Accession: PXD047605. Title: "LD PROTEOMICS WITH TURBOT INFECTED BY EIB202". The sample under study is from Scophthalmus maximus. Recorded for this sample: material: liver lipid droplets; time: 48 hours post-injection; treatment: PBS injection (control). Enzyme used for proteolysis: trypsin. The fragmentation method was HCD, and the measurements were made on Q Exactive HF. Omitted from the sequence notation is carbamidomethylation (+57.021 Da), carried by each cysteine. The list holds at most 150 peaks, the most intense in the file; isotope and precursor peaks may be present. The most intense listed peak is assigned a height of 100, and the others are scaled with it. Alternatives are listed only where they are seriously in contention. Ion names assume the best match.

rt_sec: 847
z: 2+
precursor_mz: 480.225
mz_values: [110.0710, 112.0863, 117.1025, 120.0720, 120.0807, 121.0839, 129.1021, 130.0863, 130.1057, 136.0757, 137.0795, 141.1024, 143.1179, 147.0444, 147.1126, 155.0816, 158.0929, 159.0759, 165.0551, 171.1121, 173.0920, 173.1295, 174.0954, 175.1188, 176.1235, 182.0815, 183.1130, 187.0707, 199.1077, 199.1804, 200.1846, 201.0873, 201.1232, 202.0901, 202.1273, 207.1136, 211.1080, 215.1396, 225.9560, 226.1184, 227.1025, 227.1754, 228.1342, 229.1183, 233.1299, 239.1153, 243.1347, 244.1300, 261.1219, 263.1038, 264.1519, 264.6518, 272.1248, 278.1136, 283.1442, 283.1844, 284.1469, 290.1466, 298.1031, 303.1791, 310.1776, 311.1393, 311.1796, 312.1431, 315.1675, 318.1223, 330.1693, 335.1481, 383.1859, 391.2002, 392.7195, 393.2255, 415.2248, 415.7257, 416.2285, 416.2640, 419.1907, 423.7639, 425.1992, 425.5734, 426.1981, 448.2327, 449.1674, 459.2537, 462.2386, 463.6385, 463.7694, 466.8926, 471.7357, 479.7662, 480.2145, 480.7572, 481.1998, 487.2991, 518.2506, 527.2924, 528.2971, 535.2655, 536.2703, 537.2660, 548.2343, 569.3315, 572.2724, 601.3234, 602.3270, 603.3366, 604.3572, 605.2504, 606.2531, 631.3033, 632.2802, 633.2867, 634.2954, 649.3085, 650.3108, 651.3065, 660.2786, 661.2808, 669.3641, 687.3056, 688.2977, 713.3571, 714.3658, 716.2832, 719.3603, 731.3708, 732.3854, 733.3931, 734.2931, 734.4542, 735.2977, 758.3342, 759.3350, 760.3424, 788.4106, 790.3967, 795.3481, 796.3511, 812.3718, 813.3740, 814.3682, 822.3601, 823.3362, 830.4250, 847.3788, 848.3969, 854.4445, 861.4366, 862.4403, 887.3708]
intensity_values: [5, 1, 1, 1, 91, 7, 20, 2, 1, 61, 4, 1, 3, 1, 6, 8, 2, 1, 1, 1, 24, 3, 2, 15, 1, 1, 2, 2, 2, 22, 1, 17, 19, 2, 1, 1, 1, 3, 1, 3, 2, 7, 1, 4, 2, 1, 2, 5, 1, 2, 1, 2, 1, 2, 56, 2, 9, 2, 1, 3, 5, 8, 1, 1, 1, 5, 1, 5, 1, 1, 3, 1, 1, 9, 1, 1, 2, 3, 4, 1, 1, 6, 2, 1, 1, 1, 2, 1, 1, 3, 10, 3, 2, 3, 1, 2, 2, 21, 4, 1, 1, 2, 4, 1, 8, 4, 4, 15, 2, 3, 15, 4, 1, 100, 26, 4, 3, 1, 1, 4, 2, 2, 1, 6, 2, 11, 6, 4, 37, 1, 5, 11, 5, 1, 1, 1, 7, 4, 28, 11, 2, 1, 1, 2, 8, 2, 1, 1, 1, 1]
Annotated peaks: immonium R-NH3 (112.0863), immonium F (120.0807), immonium F isotope (121.0839), immonium Y (136.0757), immonium Y isotope (137.0795), y1-NH3 (158.0929), internal SL-CO (173.1295), y1 (175.1188), y1 isotope (176.1235), internal SL-H2O (183.1130), internal SL (201.1232), internal SL isotope (202.1273), internal YN (278.1136), a2 (283.1442), a2 isotope (284.1469), b2 (311.1393), b2 isotope (312.1431), internal NSL (315.1675), y2-NH3 (318.1223), y2 (335.1481), y3 (448.2327), y4 (535.2655), y4 isotope (536.2703), y5-H2O (631.3033), y5-NH3 (632.2802), y5-NH3 isotope (633.2867), y5-NH3 2nd isotope (634.2954), y5 (649.3085), y5 isotope (650.3108), y6-NH3 (795.3481), y6-NH3 isotope (796.3511), y6 (812.3718), y6 isotope (813.3740)
Peptide: FYNSLCR
Reliability: 0.99
Modifications: only the fixed ones
Formula: C42H62N12O12S
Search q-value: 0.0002
Measured neutral mass: 958.435 Da
Order taken from the database: none
Apparently also in the isolation window: DLEDALQR (2+, m/z 480.24): b2 (229.1183), y2 (303.1791), y3 (416.2640), y4 (487.2991), y5 (602.3270), y6 (731.3708)